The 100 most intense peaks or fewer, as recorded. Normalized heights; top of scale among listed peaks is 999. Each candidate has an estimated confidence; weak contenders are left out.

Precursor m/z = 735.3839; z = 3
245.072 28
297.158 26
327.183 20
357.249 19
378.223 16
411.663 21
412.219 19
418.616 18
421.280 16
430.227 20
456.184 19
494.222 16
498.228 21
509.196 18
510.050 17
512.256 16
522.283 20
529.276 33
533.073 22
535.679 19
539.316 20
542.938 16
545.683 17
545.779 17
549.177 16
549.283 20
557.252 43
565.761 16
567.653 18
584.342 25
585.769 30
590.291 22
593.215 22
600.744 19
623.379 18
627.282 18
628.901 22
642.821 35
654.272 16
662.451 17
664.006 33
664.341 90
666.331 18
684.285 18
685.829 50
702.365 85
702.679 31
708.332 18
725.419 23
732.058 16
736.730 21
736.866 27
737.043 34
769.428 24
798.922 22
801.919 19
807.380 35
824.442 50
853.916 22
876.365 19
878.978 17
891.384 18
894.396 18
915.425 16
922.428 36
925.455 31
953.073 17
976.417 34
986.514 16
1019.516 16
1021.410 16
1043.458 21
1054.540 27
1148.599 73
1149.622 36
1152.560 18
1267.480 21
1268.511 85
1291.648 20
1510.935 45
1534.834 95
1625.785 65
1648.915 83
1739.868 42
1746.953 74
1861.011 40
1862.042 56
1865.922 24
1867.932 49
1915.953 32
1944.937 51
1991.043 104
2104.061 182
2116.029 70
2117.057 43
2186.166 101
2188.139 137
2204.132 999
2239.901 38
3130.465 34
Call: VDENVIHIHGDKDEVFPIK (confidence 0.90)
PTMs: none | Formula: C99H154N26O31 | Monoisotopic mass: 2203.1273 Da | Error: +1.2 ppm | Explained intensity: 32% | Bonds covered: 7 of 18 | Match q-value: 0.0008 | Protein's organism: Flavobacterium johnsoniae | Observed mass: 2203.130 Da
Assigned peaks: 2204.132 (precursor), 1746.953 (y15), 1944.937 (b17), 824.442 (y14²⁺), 557.252 (b5), 1861.011 (y16), 642.821 (y11²⁺), 529.276 (b9²⁺), 549.283 (b10-NH3²⁺), 357.249 (y3), 986.514 (y17-H2O²⁺), 915.425 (b16-H2O²⁺)

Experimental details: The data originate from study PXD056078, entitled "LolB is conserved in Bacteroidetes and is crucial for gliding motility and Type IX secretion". Sample species: Flavobacterium johnsoniae. Membranes pelleted by ultracentrifugation, inner membrane solubilized with N-lauroylsarcosine; FASP trypsin digestion; nanoElute2 60 min gradient, C18 25 cm column; timsTOF Pro PASEF; PEAKS label-free quantification. Proteolysis: trypsin. Instrument for these spectra: timsTOF Pro.